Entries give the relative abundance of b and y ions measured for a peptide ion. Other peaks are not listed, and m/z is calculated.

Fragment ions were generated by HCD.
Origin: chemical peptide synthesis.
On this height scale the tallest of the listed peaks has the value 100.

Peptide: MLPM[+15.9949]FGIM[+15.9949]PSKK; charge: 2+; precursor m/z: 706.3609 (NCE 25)
147.1128; 4% <y1>,
245.1318; 4% <b2>,
275.2078; 1% <y2>,
459.2926; 3% <y4>,
489.2200; 1% <b4>,
535.7723; 1% <y9^2>,
584.2986; 100% <y10^2>,
606.3279; 1% <y5>,
636.2884; 1% <b5>,
640.8407; 2% <y11^2>,
693.3099; 1% <b6>,
776.4335; 2% <y7>,
806.3939; 1% <b7>,
923.5019; 4% <y8>,
953.4293; 1% <b8>,
1070.5374; 1% <y9>,
1167.5901; 8% <y10>,
1265.6091; 1% <b11>

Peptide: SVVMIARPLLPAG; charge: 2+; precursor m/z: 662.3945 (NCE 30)
147.0764; 1% <y2>,
187.1077; 32% <b2>,
244.1292; 100% <y3>,
286.1761; 33% <b3>,
357.2133; 6% <y4>,
379.2231; 1% <b7^2>,
417.2166; 10% <b4>,
427.7495; 1% <b8^2>,
454.2898; 1% <y9^2>,
470.2973; 1% <y5>,
484.2915; 1% <b9^2>,
530.3007; 2% <b5>,
540.8336; 1% <b10^2>,
567.3501; 4% <y6>,
589.3599; 1% <b11^2>,
601.3378; 1% <b6>,
723.4512; 9% <y7>,
757.4389; 10% <b7>,
794.4883; 30% <y8>,
854.4917; 1% <b8>,
907.5724; 23% <y9>,
967.5757; 7% <b9>,
1038.6128; 24% <y10>,
1080.6598; 53% <b10>,
1137.6813; 10% <y11>

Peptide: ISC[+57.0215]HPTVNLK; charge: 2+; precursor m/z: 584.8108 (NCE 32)
147.1128; 100% <y1>,
201.1234; 37% <b2>,
260.1969; 22% <y2>,
374.2398; 12% <y3>,
404.7374; 15% <y7^2>,
484.7527; 17% <y8^2>,
498.2129; 14% <b4>,
528.2687; 46% <y9^2>,
595.2657; 15% <b5>,
671.4086; 97% <y6>,
808.4676; 15% <y7>,
909.4247; 25% <b8>,
1055.5303; 15% <y9>

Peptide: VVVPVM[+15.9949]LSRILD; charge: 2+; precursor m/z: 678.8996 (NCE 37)
134.0448; 2% <y1>,
199.1441; 100% <b2>,
247.1288; 3% <y2>,
298.2125; 4% <b3>,
432.2364; 2% <y7^2>,
481.7706; 1% <y8^2>,
516.3140; 3% <y4>,
530.2970; 22% <y9^2>,
579.8312; 6% <y10^2>,
603.3461; 13% <y5>,
716.4301; 20% <y6>,
863.4655; 31% <y7>,
962.5339; 12% <y8>,
1059.5867; 41% <y9>,
1158.6552; 7% <y10>

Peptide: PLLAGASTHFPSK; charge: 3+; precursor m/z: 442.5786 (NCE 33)
147.1128; 43% <y1>,
211.1441; 100% <b2>,
234.1448; 18% <y2>,
308.1661; 15% <y5^2>,
324.2282; 15% <b3>,
331.1976; 68% <y3>,
358.6899; 6% <y6^2>,
395.2653; 4% <b4>,
402.2060; 11% <y7^2>,
424.7349; 14% <b9^2>,
437.7245; 14% <y8^2>,
452.2867; 5% <b5>,
466.2352; 49% <y9^2>,
478.2660; 42% <y4>,
498.2691; 5% <b10^2>,
501.7538; 59% <y10^2>,
558.2958; 35% <y11^2>,
614.8379; 9% <y12^2>,
615.3250; 21% <y5>,
716.3726; 12% <y6>,
803.4046; 22% <y7>,
874.4418; 9% <y8>,
931.4632; 34% <y9>,
1002.5003; 32% <y10>

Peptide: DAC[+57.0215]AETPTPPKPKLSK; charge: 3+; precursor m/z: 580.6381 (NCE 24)
147.1128; 1% <y1>,
187.0713; 14% <b2>,
234.1448; 1% <y2>,
347.1020; 23% <b3>,
347.2289; 1% <y3>,
418.1391; 5% <b4>,
447.7922; 12% <y8^2>,
498.3160; 1% <y9^2>,
546.8424; 16% <y10^2>,
547.1817; 4% <b5>,
572.3766; 2% <y5>,
597.3663; 28% <y11^2>,
648.2294; 2% <b6>,
661.8876; 46% <y12^2>,
697.4061; 100% <y13^2>,
777.4214; 61% <y14^2>,
797.5244; 1% <y7>,
812.9400; 1% <y15^2>,
846.3298; 1% <b8>,
894.5771; 5% <y8>,
995.6248; 1% <y9>,
1092.6776; 2% <y10>,
1193.7252; 1% <y11>

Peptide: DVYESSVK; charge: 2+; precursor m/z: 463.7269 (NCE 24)
147.1128; 3% <y1>,
215.1026; 25% <b2>,
246.1812; 1% <y2>,
333.2133; 1% <y3>,
356.6792; 13% <y6^2>,
378.1660; 2% <b3>,
406.2134; 2% <y7^2>,
420.2453; 10% <y4>,
507.2086; 1% <b4>,
549.2878; 17% <y5>,
712.3512; 100% <y6>,
811.4196; 1% <y7>

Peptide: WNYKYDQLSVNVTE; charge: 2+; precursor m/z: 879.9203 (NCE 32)
148.0604; 21% <y1>,
249.1081; 100% <y2>,
301.1295; 26% <b2>,
348.1765; 7% <y3>,
462.2195; 5% <y4>,
464.1928; 16% <b3>,
499.7220; 6% <b7^2>,
556.2640; 6% <b8^2>,
561.2878; 1% <y5>,
592.2878; 6% <b4>,
599.7800; 12% <b9^2>,
648.3275; 10% <y11^2>,
649.3142; 4% <b10^2>,
706.3357; 9% <b11^2>,
755.3511; 10% <b5>,
755.8699; 12% <b12^2>,
806.3937; 2% <b13^2>,
870.3781; 14% <b6>,
998.4366; 21% <b7>,
1111.5208; 27% <b8>,
1198.5527; 13% <b9>,
1297.6212; 10% <b10>,
1411.6641; 10% <b11>,
1458.7111; 1% <y12>,
1510.7325; 3% <b12>

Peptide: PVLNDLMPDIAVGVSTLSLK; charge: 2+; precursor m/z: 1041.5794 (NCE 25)
147.1128; 4% <y1>,
197.1284; 15% <b2>,
260.1969; 3% <y2>,
310.2125; 10% <b3>,
347.2289; 6% <y3>,
424.2554; 9% <b4>,
539.2824; 22% <b5>,
648.3926; 5% <y6>,
652.3665; 26% <b6>,
783.4069; 39% <b7>,
804.4825; 15% <y8>,
903.5510; 4% <y9>,
974.5881; 9% <y10>,
1108.5707; 7% <b10>,
1299.7518; 100% <y13>,
1430.7924; 18% <y14>,
1543.8763; 6% <y15>

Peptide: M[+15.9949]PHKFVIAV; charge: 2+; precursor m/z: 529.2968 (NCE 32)
118.0863; 46% <y1>,
189.1234; 100% <y2>,
245.0954; 26% <b2>,
302.2074; 14% <y3>,
378.6967; 10% <b6^2>,
382.1544; 8% <b3>,
407.2527; 32% <y7^2>,
435.2387; 15% <b7^2>,
455.7791; 9% <y8^2>,
470.7573; 9% <b8^2>,
657.3177; 17% <b5>,
756.3862; 52% <b6>,
813.4981; 15% <y7>,
869.4702; 24% <b7>

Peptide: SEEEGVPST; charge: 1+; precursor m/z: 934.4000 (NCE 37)
120.0655; 3% <y1>,
207.0975; 31% <y2>,
217.0819; 85% <b2>,
304.1503; 100% <y3>,
346.1245; 43% <b3>,
403.2187; 3% <y4>,
475.1671; 6% <b4>,
532.1885; 10% <b5>,
631.2570; 1% <b6>

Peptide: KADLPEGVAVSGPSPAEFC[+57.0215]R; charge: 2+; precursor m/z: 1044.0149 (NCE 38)
175.1190; 31% <y1>,
200.1394; 15% <b2>,
315.1663; 70% <b3>,
335.1496; 15% <y2>,
428.2504; 41% <b4>,
482.2180; 54% <y3>,
525.3031; 12% <b5>,
611.2606; 10% <y4>,
654.3457; 6% <b6>,
682.2977; 5% <y5>,
711.3672; 4% <b7>,
779.3505; 36% <y6>,
810.4356; 11% <b8>,
866.3825; 6% <y7>,
881.4727; 10% <b9>,
963.4353; 39% <y8>,
980.5411; 6% <b10>,
1020.4567; 56% <y9>,
1107.4888; 100% <y10>,
1206.5571; 37% <y11>,
1277.5942; 57% <y12>,
1376.6627; 8% <y13>,
1433.6842; 21% <y14>,
1562.7268; 4% <y15>,
1659.7795; 6% <y16>

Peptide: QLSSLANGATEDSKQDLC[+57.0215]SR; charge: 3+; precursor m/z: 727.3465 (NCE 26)
242.1499; 20% <b2>,
329.1819; 5% <b3>,
497.2427; 9% <y8^2>,
535.2657; 7% <y4>,
669.8013; 8% <y11^2>,
733.8306; 23% <y13^2>,
778.3512; 8% <y6>,
790.8521; 34% <y14^2>,
826.3707; 100% <y15^2>,
882.9127; 16% <y16^2>,
926.4287; 28% <y17^2>,
969.9447; 81% <y18^2>,
993.4782; 4% <y8>,
1026.4867; 9% <y19^2>,
1108.5051; 5% <y9>